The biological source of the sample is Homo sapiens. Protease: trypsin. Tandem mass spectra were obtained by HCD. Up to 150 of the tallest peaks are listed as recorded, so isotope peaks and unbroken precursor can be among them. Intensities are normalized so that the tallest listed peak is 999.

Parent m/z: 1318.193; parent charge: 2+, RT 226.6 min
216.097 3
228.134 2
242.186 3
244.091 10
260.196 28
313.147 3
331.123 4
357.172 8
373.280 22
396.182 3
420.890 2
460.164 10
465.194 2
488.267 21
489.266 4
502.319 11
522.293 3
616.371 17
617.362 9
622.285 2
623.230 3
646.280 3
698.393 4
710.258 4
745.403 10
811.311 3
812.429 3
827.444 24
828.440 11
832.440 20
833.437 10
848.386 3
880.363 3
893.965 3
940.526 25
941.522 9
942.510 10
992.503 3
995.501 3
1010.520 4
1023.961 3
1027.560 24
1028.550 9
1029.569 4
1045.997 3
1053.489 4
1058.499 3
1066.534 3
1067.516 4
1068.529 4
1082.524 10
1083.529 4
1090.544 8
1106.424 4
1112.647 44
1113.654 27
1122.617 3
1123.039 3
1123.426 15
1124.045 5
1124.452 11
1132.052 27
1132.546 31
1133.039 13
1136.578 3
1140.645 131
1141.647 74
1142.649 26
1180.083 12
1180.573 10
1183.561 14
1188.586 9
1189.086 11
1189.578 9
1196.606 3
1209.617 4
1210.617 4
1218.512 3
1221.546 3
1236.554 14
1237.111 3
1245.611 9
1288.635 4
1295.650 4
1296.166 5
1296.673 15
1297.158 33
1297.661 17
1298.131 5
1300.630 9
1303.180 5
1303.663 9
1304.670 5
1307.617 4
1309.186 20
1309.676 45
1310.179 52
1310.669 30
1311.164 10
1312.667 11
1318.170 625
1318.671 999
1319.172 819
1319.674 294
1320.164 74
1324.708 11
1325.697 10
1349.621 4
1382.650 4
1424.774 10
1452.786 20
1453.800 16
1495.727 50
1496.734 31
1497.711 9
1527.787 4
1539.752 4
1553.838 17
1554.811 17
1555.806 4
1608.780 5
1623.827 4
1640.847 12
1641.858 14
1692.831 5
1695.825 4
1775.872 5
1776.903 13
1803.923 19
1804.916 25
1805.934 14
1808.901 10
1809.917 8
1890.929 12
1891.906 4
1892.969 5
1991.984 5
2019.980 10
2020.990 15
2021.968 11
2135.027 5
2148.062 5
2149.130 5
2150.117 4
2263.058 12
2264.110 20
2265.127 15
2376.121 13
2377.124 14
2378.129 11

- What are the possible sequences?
  SMLRPLELSLPSQTSYSENEILK
Confidence in the match: confident, 99%

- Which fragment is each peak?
  y2	260.196
y3	373.280
y4	502.319
y5	616.371
y6	745.403
y7	832.440
y8	995.501
y9	1082.524
y10	1183.561
y13	1495.727
y14	1608.780
y15	1695.825
y16	1808.901
y19	2148.062
b4	488.267
b6	698.393
b7	827.444
b8	940.526
b9	1027.560
b10	1140.645
b12	1324.708
b13	1452.786
b14	1553.838
b15	1640.847
b16	1803.923
b17	1890.929
b18	2019.980
b18 2+	1010.520
b19 2+	1067.516
b20	2263.058
b20 2+	1132.052
b21	2376.121
b21 2+	1188.586
y2-H2O	242.186
b10-H2O	1122.617
b15-NH3	1623.827
b15-NH3 2+	812.429
b16-NH3 2+	893.965
b19-H2O 2+	1058.499
b20-H2O 2+	1123.039
b21-NH3 2+	1180.083
a10	1112.647
p-H2O 2+	1309.186
p-NH3 2+	1309.676
internal-SQ	216.097
internal-EN	244.091
internal-PSQ	313.147
internal-SEN	331.123
internal-NEI	357.172
internal-SENE	460.164
b4 isotope	489.266
b7 isotope	828.440
y7 isotope	833.437
b8 isotope	941.522
y9 isotope	1083.529
a10 isotope	1113.654
b20 2+ isotope	1132.546
b20 2+ 2nd isotope	1133.039
b10 isotope	1141.647
b10 2nd isotope	1142.649
b21 2+ isotope	1189.086
p-NH3 2+ isotope	1310.179
b13 isotope	1453.800
y13 isotope	1496.734
b15 isotope	1641.858
b16 isotope	1804.916
b16 2nd isotope	1805.934
y16 isotope	1809.917
b18 isotope	2020.990
b21 isotope	2377.124
b21 2nd isotope	2378.129

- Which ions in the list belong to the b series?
  b4, b6, b7, b8, b9, b10, b12, b13, b14, b15, b16, b17, b18, b19, b20 and b21.

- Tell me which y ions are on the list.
  y2, y3, y4, y5, y6, y7, y8, y9, y10, y13, y14, y15, y16 and y19.